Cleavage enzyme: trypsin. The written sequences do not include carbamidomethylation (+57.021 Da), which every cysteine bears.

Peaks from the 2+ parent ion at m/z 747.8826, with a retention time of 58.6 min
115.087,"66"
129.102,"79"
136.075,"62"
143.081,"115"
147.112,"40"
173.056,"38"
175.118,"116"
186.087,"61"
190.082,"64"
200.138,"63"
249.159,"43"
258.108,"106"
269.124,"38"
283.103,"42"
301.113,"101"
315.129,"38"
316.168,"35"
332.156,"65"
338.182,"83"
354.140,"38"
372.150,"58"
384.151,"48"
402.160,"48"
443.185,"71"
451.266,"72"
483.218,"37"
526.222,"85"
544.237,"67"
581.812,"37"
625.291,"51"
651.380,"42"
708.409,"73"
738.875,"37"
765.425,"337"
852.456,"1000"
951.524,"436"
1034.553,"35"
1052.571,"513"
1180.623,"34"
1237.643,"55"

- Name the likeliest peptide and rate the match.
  {"AADGQTVSGGSILYR": "99%"}

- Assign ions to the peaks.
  [(175.12, "y1"), (338.18, "y2"), (451.27, "y3"), (651.38, "y5"), (708.41, "y6"), (765.43, "y7"), (852.46, "y8"), (951.52, "y9"), (1052.57, "y10"), (1180.62, "y11"), (1237.64, "y12"), (143.08, "b2"), (258.11, "b3"), (315.13, "b4"), (443.19, "b5"), (544.24, "b6"), (1034.55, "y10-H2O"), (581.81, "y11-H2O++"), (526.22, "b6-H2O"), (625.29, "b7-H2O"), (115.09, "a2"), (738.88, "parent-H2O++"), (173.06, "internal DG"), (186.09, "internal GQ"), (301.11, "internal DGQ"), (372.15, "internal ADGQ"), (402.16, "internal DGQT"), (136.08, "immonium Y")]

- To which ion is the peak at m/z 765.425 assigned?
  The peak at m/z 765.425 is assigned to y7, which represents the last 7 residues (GGSILYR), charge 1+.

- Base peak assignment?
  m/z: 852.456 | Ion: y8 | Description: the last 8 residues (SGGSILYR), charge 1+

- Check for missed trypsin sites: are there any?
  Missed cleavages: none.

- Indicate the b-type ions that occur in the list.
  b2, b3, b4, b5 and b6.